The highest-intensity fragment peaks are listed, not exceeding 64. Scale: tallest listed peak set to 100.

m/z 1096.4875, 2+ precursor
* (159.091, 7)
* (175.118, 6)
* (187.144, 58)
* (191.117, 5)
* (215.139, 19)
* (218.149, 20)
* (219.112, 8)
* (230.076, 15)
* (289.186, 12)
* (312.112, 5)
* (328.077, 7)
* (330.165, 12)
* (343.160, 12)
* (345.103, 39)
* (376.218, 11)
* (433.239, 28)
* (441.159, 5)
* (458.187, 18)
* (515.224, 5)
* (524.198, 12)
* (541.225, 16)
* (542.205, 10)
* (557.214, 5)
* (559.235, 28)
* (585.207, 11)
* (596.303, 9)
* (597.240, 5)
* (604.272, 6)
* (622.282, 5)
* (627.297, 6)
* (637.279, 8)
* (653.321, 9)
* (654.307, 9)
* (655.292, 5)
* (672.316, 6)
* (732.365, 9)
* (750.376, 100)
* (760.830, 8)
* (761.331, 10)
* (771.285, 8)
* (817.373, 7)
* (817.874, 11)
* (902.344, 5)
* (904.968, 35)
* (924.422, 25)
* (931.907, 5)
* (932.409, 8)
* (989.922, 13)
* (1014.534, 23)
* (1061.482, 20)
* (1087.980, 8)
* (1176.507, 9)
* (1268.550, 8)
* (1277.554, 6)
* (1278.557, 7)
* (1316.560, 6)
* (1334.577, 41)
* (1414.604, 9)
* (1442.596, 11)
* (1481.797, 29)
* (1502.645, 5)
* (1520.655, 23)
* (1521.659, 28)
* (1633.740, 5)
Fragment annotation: [(218.149, "y2 +AK"), (289.186, "y3 +A"), (376.218, "y4 +S"), (433.239, "y5 +G"), (596.303, "y6 +Y"), (653.321, "y7 +G"), (750.376, "y8 +P"), (924.422, "y9 +C(pam)"), (1061.482, "y10 +H"), (1176.507, "y11 +D"), (1277.554, "y12 +T"), (1334.577, "y13 +G"), (1520.655, "y14 +W"), (760.830, "y14++"), (1633.740, "y15 +L"), (817.373, "y15++"), (931.907, "y17++ +ND"), (215.139, "b2 +TI"), (330.165, "b3 +D"), (559.235, "b5 +ND"), (672.316, "b6 +L"), (1268.550, "b11"), (1442.596, "b12 +C(pam)"), (732.365, "y8-H2O"), (1316.560, "y13-H2O"), (1502.645, "y14-H2O"), (541.225, "b5-H2O"), (542.205, "b5-NH3"), (654.307, "b6-H2O"), (655.292, "b6-NH3"), (187.144, "a2"), (1414.604, "a12"), (1087.980, "precursor-NH3++"), (230.076, "internal DN"), (312.112, "internal HC(pam)"), (343.160, "internal IDN"), (345.103, "internal DND"), (458.187, "internal IDND"), (159.091, "immonium W"), (761.331, "y14++ isotope"), (817.874, "y15++ isotope"), (932.409, "y17++ isotope"), (1278.557, "y12 isotope"), (1521.659, "y14 isotope")]
Candidate peptides:
1. TIDNDLWGTDHC(pam)PGYGSAAK (0.90)
Chemical formula: C94H138N26O33S
Monoisotopic mass: 2190.9640 Da
Precursor error: -1.6 ppm
Cleavages seen: 16 of 19
Source protein: Pyrophosphate--fructose 6-phosphate 1-phosphotransferase (pfp, A3DCA6)
Taxon: Acetivibrio thermocellus
Neutral mass: 2190.960 Da

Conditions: Conditions of this sample: organism: SEM1b microbial consortium (Ruminiclostridium thermocellum, Coprothermobacter proteolyticus, Methanothermobacter thermautotrophicus and others); material: cells from culture; medium: spruce cellulose medium; time: 18 h. Protein cleavage by trypsin. The measurements used Q Exactive as the mass spectrometer and HCD for fragmentation.